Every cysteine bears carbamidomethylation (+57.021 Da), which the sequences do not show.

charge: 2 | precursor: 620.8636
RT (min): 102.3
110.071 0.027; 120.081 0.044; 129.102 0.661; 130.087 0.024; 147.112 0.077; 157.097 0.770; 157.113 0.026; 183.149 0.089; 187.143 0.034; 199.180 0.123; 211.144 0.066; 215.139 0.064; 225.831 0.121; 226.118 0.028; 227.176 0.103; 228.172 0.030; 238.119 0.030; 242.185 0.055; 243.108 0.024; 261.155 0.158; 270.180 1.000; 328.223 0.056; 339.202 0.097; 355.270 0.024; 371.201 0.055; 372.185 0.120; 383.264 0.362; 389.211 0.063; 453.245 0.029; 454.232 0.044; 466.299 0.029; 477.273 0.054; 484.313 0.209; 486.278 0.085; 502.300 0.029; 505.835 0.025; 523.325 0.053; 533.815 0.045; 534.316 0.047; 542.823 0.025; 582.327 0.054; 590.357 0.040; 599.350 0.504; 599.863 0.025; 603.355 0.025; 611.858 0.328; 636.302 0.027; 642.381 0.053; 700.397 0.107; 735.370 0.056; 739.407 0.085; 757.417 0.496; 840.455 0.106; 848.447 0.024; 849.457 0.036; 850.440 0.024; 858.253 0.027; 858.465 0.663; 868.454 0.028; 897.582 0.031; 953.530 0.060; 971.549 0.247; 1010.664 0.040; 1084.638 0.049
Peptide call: (carb)-ILLTGTPLQNK
Match confidence: 0.45
Lower-ranked matches: (carb)-LLLTGTPLQNK, 0.45
The sequence fits with Ile and with Leu.
Measured neutral mass: 1239.713 Da
Fragment annotation (top candidate): 147.112 [y1], 261.155 [y2], 389.211 [y3], 502.300 [y4], 599.350 [y5], 700.397 [y6], 757.417 [y7], 858.465 [y8], 971.549 [y9], 486.278 [y9(2+)], 1084.638 [y10], 542.823 [y10(2+)], 157.097 [b1], 270.180 [b2], 383.264 [b3], 484.313 [b4], 642.381 [b6], 130.087 [y1-NH3], 371.201 [y3-H2O], 372.185 [y3-NH3], 582.327 [y5-NH3], 739.407 [y7-H2O], 840.455 [y8-H2O], 953.530 [y9-H2O], 477.273 [y9-H2O(2+)], 533.815 [y10-H2O(2+)], 466.299 [b4-H2O], 523.325 [b5-H2O], 129.102 [a1], 242.185 [a2], 355.270 [a3], 611.858 [precursor-H2O(2+)], 183.149 [int PL-CO], 187.143 [int LT-CO], 199.180 [int LL-CO], 211.144 [int PL], 215.139 [int LT], 227.176 [int LL], 243.108 [int QN], 328.223 [int LLT], 339.202 [int PLQ], 453.245 [int PLQN], 534.316 [y10-H2O(2+) M+1]

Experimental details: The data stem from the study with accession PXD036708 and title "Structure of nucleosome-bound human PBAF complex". The sample is from Homo sapiens. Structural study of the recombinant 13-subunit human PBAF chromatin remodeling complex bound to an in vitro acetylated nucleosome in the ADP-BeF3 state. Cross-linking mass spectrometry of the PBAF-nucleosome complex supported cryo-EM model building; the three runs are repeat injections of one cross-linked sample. Recorded for this sample: strain: Expi293F; material: purified recombinant PBAF complex bound to acetylated nucleosome; treatment: DSS cross-linking with ADP-BeF3. Digestion protease: trypsin. The peptide ions were fragmented by HCD; the mass spectrometer was Q Exactive.